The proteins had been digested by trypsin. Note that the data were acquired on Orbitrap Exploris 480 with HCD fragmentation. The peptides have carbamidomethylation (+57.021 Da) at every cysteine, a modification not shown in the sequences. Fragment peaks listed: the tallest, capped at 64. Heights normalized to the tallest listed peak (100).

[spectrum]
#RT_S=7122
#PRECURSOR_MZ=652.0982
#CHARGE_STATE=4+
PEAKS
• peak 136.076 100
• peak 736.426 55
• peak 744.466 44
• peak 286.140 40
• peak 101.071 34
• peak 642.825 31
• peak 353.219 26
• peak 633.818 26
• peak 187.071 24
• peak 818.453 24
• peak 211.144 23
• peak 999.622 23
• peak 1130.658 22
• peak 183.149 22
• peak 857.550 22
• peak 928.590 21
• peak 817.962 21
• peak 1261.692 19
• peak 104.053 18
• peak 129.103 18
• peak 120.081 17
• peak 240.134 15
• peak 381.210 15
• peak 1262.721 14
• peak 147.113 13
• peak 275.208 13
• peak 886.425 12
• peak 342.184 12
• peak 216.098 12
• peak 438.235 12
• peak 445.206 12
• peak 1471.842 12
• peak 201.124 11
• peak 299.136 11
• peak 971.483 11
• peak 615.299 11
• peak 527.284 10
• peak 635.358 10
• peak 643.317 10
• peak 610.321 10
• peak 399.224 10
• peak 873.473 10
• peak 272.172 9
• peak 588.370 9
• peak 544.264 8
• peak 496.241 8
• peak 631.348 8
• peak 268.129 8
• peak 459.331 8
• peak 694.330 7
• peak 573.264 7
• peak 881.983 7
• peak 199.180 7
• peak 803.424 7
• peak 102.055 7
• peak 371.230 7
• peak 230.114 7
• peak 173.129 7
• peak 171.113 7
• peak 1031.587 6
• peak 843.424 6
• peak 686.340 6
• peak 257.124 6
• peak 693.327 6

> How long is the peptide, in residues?
It contains 25 residues.

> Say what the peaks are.
m/z 147.113: y1 +K
m/z 275.208: y2 +K
m/z 459.331: y4 +AI
m/z 588.370: y5 +E
m/z 744.466: y7 +GV
m/z 857.550: y8 +L
m/z 928.590: y9 +A
m/z 999.622: y10 +A
m/z 1130.658: y11 +M
m/z 1261.692: y12 +M
m/z 631.348: y12^2+
m/z 1471.842: y14 +PL
m/z 736.426: y14^2+
m/z 817.962: y15^2+ +Y
m/z 881.983: y16^2+ +Q
m/z 187.071: b2 +EG
m/z 286.140: b3 +V
m/z 399.224: b4 +I
m/z 527.284: b6 +GA
m/z 843.424: b9 +TSQ
m/z 971.483: b10 +Q
m/z 129.103: y1-18
m/z 873.473: y16-17^2+
m/z 268.129: b3-18
m/z 381.210: b4-18
m/z 438.235: b5-18
m/z 610.321: b7-18
m/z 102.055: a1
m/z 371.230: a4
m/z 171.113: IG internal
m/z 183.149: PL-28 internal
m/z 211.144: PL internal
m/z 216.098: SQ internal
m/z 230.114: GAT internal
m/z 257.124: QQ internal
m/z 342.184: PLM internal
m/z 445.206: TSQQ internal
m/z 544.264: PLMMA internal
m/z 615.299: PLMMAA internal
m/z 101.071: Imm-Q
m/z 104.053: Imm-M
m/z 136.076: Imm-Y

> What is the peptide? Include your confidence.
EGVIGATSQQYPLMMAALGVEAIKK (0.99)

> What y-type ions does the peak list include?
y1, y2, y4, y5, y7, y8, y9, y10, y11, y12, y14, y15 and y16.

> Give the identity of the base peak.
The signal at m/z 136.076 is annotated Imm-Y: the immonium ion of tyrosine.

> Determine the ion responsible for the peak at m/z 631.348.
m/z 631.348: y12^2+, the last 12 residues (MMAALGVEAIKK), charge 2+.

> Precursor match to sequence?
Calculated m/z 652.0987 implies an error of -0.7 ppm.